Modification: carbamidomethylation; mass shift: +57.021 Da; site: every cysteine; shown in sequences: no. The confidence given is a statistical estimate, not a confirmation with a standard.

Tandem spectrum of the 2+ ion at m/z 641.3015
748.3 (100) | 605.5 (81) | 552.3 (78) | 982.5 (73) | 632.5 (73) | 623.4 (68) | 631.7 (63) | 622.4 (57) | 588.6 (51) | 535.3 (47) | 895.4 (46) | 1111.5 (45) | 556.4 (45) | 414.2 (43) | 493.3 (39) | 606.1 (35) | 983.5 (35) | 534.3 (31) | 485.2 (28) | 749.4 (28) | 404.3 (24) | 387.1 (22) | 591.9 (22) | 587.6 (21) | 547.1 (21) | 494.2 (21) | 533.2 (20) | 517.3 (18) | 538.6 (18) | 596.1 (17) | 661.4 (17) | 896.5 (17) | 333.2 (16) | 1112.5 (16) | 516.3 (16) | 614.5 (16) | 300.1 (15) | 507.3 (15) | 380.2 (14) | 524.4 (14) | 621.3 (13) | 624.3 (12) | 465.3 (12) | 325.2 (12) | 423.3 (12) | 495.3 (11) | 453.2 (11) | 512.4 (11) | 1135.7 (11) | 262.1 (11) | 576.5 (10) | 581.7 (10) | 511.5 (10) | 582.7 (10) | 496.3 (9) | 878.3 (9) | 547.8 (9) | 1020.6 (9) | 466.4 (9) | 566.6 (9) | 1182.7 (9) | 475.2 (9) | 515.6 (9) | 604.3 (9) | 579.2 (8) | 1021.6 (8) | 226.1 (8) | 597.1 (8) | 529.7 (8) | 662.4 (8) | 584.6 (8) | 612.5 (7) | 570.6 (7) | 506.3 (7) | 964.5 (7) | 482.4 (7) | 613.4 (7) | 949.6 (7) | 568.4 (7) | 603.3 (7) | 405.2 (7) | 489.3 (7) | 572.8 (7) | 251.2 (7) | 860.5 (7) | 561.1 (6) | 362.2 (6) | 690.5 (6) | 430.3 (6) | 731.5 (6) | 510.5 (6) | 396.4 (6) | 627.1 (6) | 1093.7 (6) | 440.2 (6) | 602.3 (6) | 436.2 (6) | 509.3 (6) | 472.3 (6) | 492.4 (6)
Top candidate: VAESFSQEAADK [almost certain]
Mods: none
Calculated monoisotopic mass: 1280.5885 Da
Share of listed intensity explained: 38%
Bond coverage: 10 of 11
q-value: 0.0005
Source protein: Triosephosphate isomerase (tpiA, P27876)
Residues: 194-205
Taxon: Bacillus subtilis
Cleavage: one end was not made by the enzyme
Order not fixed by the main ion series: D11-K12
Labelled peaks:
262.1 → y2
300.1 → b3
333.2 → y3
387.1 → b4
404.3 → y4
405.2 → y4 iso1
506.3 → a5
516.3 → b5-H2O
533.2 → y5
534.3 → b5
556.4 → y10++
591.9 → y11++
603.3 → b6-H2O
621.3 → b6
632.5 → prec-H2O++
661.4 → y6
662.4 → y6 iso1
748.3 → y7
860.5 → b8-H2O
878.3 → b8
895.4 → y8
896.5 → y8 iso1
949.6 → b9
964.5 → y9-H2O
982.5 → y9
983.5 → y9 iso1
1020.6 → b10
1111.5 → y10
1112.5 → y10 iso1

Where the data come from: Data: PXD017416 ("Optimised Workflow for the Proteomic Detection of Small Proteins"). Sample origin: Bacillus subtilis subsp. subtilis str. 168. The sample: strain: 168 trp+; material: cells (intracellular proteins); extract: Lys-C digest; method: LTQ Orbitrap Elite, CID. Fragment ions were generated by CID. Fragments were measured at unit resolution, so match them within 0.5 m/z.